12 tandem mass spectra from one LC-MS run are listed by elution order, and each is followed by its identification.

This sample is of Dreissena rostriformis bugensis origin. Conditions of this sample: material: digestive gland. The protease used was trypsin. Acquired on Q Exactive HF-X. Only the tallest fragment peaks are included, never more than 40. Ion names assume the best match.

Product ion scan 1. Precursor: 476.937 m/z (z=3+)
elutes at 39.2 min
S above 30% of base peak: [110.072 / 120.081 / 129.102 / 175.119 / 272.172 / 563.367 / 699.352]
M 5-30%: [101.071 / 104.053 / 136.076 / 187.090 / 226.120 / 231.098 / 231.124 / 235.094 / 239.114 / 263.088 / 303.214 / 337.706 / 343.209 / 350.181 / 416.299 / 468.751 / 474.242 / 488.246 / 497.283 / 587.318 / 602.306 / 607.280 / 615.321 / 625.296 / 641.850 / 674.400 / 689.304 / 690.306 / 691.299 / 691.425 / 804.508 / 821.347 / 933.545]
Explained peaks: y1 at 175.119, y2 at 303.214, y3 at 416.299, y4 at 563.367, y5 at 691.425, y6 at 804.508, y7 at 933.545, b5 at 625.296, y5-17 at 674.400, y5-17^2 at 337.706, y10-18^2 at 641.850, b3-17 at 350.181, b5-18 at 607.280, imm(Q) at 101.071, imm(H) at 110.072, imm(F) at 120.081
Leading candidate: KHTEEIQFLKR [99%]
Elemental formula: C64H105N19O18
Share of listed intensity explained: 38%
Bonds covered: 7 of 10
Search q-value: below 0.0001
Order taken from the database: K1-E4

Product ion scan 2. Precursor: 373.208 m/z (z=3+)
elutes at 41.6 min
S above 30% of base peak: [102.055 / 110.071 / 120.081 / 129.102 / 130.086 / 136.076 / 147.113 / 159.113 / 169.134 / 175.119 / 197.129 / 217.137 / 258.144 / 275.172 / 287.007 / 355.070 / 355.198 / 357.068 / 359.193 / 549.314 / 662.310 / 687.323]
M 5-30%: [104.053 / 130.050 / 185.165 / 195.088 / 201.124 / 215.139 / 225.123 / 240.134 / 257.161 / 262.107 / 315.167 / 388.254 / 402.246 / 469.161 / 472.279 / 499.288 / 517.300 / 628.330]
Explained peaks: y1 at 147.113, y2 at 275.172, y3 at 388.254, y4 at 517.300, b3 at 359.193, b4 at 472.279, y1-18 at 129.102, y1-17 at 130.086, y2-18 at 257.161, y2-17 at 258.144, y4-18 at 499.288, y5-18 at 628.330, imm(E) at 102.055
Leading candidate: KTELEELQK [99%]
Elemental formula: C48H84N12O18
Share of listed intensity explained: 37%
Bonds covered: 6 of 8
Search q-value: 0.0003
Order taken from the database: K1-E3

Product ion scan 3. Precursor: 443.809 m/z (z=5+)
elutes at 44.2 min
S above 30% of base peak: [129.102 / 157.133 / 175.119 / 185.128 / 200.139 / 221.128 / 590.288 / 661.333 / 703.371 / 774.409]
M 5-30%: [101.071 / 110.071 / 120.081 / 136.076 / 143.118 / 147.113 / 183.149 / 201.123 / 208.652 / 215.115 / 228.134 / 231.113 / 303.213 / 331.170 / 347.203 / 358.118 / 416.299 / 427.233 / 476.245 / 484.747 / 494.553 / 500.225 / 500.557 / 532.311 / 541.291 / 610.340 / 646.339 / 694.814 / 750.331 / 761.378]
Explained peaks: y1 at 175.119, y2 at 303.213, y3 at 416.299, y3^2 at 208.652, y6 at 761.378, y11^2 at 694.814, y3-17^2 at 200.139, y12-17^2 at 750.331, b4-18 at 358.118, imm(Q) at 101.071, imm(H) at 110.071
Leading candidate: GGTC(+57.02)IPIQC(+57.02)DHSKDDDIKR [90%]
Elemental formula: C89H147N29O33S2
Share of listed intensity explained: 19%
Bonds covered: 5 of 18
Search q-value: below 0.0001
Order taken from the database: G1-Q8, C9-K13

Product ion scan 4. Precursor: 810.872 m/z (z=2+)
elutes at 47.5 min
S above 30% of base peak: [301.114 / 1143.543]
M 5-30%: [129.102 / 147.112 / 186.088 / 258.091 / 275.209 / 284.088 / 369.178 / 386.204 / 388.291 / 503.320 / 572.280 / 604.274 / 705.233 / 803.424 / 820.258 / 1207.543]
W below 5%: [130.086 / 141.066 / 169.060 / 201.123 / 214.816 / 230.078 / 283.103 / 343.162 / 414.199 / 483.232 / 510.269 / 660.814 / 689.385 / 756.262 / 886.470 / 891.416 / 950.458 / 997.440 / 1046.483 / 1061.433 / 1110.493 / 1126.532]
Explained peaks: y1 at 147.112, y2 at 275.209, y3 at 388.291, y4 at 503.320, y6 at 689.385, y7 at 803.424, y8 at 950.458, y9 at 1110.493, y10 at 1207.543, y10^2 at 604.274, y11^2 at 660.814, b2 at 186.088, b3 at 301.114, b4 at 414.199, y1-18 at 129.102, y1-17 at 130.086, y10-64 at 1143.543, y10-64^2 at 572.280, b2-17 at 169.060, b3-18 at 283.103, b3-17 at 284.088, a4 at 386.204, internal ND at 230.078, internal PC(+57.02) at 258.091, internal NDL at 343.162, internal PC(+57.02)M(+15.99)NAD at 705.233
Leading candidate: ANDLPC(+57.02)M(+15.99)NADDLKK [99%]
Elemental formula: C65H109N19O25S2
Share of listed intensity explained: 86%
Bonds covered: 11 of 13
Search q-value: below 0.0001
Order taken from the database: A1-N2, A9-D10

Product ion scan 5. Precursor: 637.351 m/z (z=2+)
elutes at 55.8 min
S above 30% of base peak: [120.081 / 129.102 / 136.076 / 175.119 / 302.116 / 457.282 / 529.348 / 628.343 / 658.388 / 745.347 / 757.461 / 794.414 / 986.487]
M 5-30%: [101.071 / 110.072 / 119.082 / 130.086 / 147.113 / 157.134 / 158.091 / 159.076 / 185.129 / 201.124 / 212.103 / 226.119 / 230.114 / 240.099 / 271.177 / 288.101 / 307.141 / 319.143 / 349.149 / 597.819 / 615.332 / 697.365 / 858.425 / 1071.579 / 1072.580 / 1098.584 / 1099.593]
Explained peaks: y1 at 175.119, y4 at 529.348, y5 at 658.388, y6 at 757.461, y7^2 at 457.282, b2 at 159.076, b7 at 745.347, b8 at 858.425, b9 at 986.487, y1-17 at 158.091, y2-17 at 271.177, y9-17 at 1098.584, precursor-18^2 at 628.343, imm(Q) at 101.071
Leading candidate: GTSDRVEIQLR [90%]
Elemental formula: C52H92N18O19
Share of listed intensity explained: 45%
Bonds covered: 8 of 10
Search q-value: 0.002
Order taken from the database: G1-T2, S3-D4

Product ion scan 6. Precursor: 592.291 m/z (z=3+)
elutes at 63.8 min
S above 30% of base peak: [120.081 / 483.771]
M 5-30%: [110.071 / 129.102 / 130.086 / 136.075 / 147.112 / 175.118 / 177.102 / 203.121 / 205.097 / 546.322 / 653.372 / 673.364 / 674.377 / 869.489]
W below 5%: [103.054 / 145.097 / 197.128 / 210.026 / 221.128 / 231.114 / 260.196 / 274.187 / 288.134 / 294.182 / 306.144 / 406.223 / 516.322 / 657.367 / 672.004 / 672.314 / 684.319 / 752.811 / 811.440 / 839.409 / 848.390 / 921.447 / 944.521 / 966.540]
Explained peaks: y1 at 175.118, y2 at 274.187, y5 at 653.372, b2 at 231.114, a2 at 203.121, imm(H) at 110.071, imm(Y) at 136.075
Leading candidate: MVKEYEDQVHLEVR [90%]
Elemental formula: C77H123N21O25S
Share of listed intensity explained: 16%
Bonds covered: 4 of 13
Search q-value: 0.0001
Order taken from the database: M1-V2, K3-V9, H10-E12

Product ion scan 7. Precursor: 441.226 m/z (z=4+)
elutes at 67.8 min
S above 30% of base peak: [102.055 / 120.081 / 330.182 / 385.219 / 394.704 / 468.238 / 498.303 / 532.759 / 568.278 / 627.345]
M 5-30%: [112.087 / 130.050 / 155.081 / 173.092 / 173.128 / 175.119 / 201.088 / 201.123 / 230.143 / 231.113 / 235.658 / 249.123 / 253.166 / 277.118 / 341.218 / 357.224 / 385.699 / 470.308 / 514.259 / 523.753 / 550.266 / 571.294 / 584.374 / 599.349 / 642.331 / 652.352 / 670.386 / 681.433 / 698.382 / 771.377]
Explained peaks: y1 at 175.119, y3^2 at 230.143, y5^2 at 330.182, y6^2 at 394.704, y7^2 at 468.238, y8^2 at 532.759, y9^2 at 568.278, b3 at 385.219, b4 at 498.303, b5 at 627.345, b6 at 698.382, y4-17 at 571.294, y5-17 at 642.331, y6-17 at 771.377, y6-18^2 at 385.699, y8-18^2 at 523.753, b2-17 at 253.166, a3 at 357.224, a4 at 470.308, a5 at 599.349, a6 at 670.386, internal EA-28 at 173.092, internal EA at 201.088, internal EF-28 at 249.123, internal EF at 277.118, internal RDLE at 514.259, imm(E) at 102.055, imm(R-17) at 112.087, imm(F) at 120.081
Leading candidate: IRDLEAEFEAEQRR [99%]
Elemental formula: C74H120N24O26
Share of listed intensity explained: 84%
Bonds covered: 9 of 13
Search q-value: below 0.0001
Order taken from the database: I1-D3, A10-E11, Q12-R13

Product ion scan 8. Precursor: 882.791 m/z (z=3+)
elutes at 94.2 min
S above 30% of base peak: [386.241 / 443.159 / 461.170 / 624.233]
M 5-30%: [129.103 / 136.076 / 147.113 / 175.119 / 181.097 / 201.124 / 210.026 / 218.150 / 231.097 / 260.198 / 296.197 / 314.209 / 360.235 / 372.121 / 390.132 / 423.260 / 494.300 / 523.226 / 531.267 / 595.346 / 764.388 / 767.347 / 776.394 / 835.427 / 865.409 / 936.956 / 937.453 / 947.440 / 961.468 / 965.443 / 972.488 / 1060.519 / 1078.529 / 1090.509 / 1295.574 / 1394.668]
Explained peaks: y1 at 175.119, y3 at 360.235, y7 at 764.388, y8 at 835.427, y9 at 972.488, y11 at 1295.574, y12 at 1394.668, b2 at 201.124, b3 at 314.209, y17-18^2 at 936.956, y17-17^2 at 937.453, b3-18 at 296.197, imm(Y) at 136.076
Leading candidate: ISLVTEIQPATVVC(+57.02)YHATTSDGKR [90%]
Elemental formula: C114H188N32O38S
Share of listed intensity explained: 23%
Bonds covered: 9 of 23
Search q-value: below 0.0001
Order taken from the database: I1-S2, V4-V12, C14-Y15, T18-D21, G22-K23

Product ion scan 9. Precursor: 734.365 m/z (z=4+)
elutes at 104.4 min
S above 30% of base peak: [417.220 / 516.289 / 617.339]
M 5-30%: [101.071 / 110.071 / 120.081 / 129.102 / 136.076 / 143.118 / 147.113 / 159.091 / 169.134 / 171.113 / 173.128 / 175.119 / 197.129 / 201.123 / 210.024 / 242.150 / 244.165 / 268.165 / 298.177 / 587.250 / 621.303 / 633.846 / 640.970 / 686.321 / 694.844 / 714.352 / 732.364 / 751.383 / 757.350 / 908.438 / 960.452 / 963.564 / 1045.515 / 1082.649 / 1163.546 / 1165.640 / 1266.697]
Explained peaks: y1 at 175.119, y4 at 417.220, y5 at 516.289, y6 at 617.339, y7 at 732.364, b2 at 171.113, b3 at 268.165, b7 at 757.350, y7-18 at 714.352, a2 at 143.118, internal PV-28 at 169.134, internal VT-28 at 173.128, internal PV at 197.129, internal VT at 201.123, internal PVT at 298.177, internal PVTC(+57.02)E at 587.250, internal PVTC(+57.02)EV at 686.321, imm(Q) at 101.071, imm(H) at 110.071, imm(F) at 120.081
Leading candidate: GLPVTC(+57.02)EVAPHHLFLTSDDLDTVGQGR [90%]
Elemental formula: C127H200N36O42S
Share of listed intensity explained: 69%
Bonds covered: 8 of 26
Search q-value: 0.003
Order taken from the database: G1-L2, V4-E7, V8-L20, G24-G26

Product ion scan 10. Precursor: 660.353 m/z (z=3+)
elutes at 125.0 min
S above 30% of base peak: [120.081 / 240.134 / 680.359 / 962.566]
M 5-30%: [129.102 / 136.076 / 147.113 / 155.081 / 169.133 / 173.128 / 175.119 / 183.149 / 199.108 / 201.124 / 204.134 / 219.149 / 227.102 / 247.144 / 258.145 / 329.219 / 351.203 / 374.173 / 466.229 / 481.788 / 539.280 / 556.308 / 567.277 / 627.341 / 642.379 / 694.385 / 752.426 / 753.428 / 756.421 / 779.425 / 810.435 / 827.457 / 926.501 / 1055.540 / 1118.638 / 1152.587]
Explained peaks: y1 at 147.113, y2 at 204.134, y3 at 351.203, y4 at 466.229, y5 at 567.277, y6 at 680.359, y7 at 779.425, y8 at 926.501, y9 at 1055.540, y10 at 1152.587, b2 at 201.124, b3 at 329.219, b6 at 642.379, b7 at 756.421, b8 at 827.457, y1-18 at 129.102, b8-17 at 810.435, a2 at 173.128, internal PE-28 at 199.108, internal FV-28 at 219.149, internal PE at 227.102, internal KE-18 at 240.134, internal FV at 247.144, internal KE at 258.145, internal PEF at 374.173, imm(F) at 120.081
Leading candidate: SIKEALNAPEFVLTDFGK [99%]
Elemental formula: C91H143N21O28
Share of listed intensity explained: 70%
Bonds covered: 14 of 17
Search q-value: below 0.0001
Order taken from the database: S1-I2, E4-L6

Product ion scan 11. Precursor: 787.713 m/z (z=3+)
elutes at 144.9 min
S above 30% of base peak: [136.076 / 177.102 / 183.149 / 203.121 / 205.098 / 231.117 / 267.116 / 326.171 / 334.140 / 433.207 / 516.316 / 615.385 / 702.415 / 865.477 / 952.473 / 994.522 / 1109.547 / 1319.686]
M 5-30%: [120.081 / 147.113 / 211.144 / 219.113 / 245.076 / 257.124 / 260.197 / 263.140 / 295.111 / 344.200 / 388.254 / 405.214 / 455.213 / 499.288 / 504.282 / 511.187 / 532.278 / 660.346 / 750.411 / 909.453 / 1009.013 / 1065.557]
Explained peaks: y1 at 147.113, y2 at 260.197, y3 at 388.254, y4 at 516.316, y5 at 615.385, y6 at 702.415, y7 at 865.477, y8 at 994.522, y9 at 1109.547, y11 at 1319.686, y11^2 at 660.346, b2 at 205.098, b3 at 334.140, b4 at 433.207, b5 at 532.278, y4-17 at 499.288, a2 at 177.102, a4 at 405.214, a5 at 504.282, internal PI-28 at 183.149, internal PI at 211.144, internal DE at 245.076, internal QQ at 257.124, internal VY at 263.140, internal YM-28 at 267.116, internal YM at 295.111, internal DPI at 326.171, internal PIDE at 455.213, internal YMTD at 511.187, imm(F) at 120.081, imm(Y) at 136.076
Leading candidate: GFEVVYMTDPIDEYSVQQLK [99%]
Elemental formula: C107H161N23O35S
Share of listed intensity explained: 82%
Bonds covered: 14 of 19
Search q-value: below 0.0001
Order taken from the database: G1-F2, Y6-D9, P10-I11

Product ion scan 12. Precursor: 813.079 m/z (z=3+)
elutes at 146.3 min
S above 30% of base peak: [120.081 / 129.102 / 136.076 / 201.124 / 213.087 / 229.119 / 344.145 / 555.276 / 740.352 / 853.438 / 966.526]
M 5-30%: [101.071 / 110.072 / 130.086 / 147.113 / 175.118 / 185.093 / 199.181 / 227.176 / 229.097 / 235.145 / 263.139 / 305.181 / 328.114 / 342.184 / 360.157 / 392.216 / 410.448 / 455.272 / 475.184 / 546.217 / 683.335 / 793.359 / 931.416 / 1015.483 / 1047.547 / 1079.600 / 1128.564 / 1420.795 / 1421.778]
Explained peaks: y1 at 147.113, y3 at 305.181, y4 at 392.216, y5 at 555.276, y6 at 683.335, y7 at 740.352, y8 at 853.438, y9 at 966.526, y10 at 1079.600, y13 at 1420.795, y19^2 at 1047.547, b2 at 229.119, b3 at 344.145, y1-18 at 129.102, y1-17 at 130.086, a2 at 201.124, internal DP-28 at 185.093, internal IL-28 at 199.181, internal DP at 213.087, internal IL at 227.176, internal DDP at 328.114, internal PMI at 342.184, internal PDF at 360.157, internal DPDF at 475.184, internal PDFDA at 546.217, imm(Q) at 101.071, imm(F) at 120.081, imm(Y) at 136.076
Leading candidate: LDDPDFDAKPMILLIGQYSTGK [99%]
Elemental formula: C110H173N25O35S
Share of listed intensity explained: 81%
Bonds covered: 12 of 21
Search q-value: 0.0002
Order taken from the database: L1-D2, P4-K9, P10-I12, T20-G21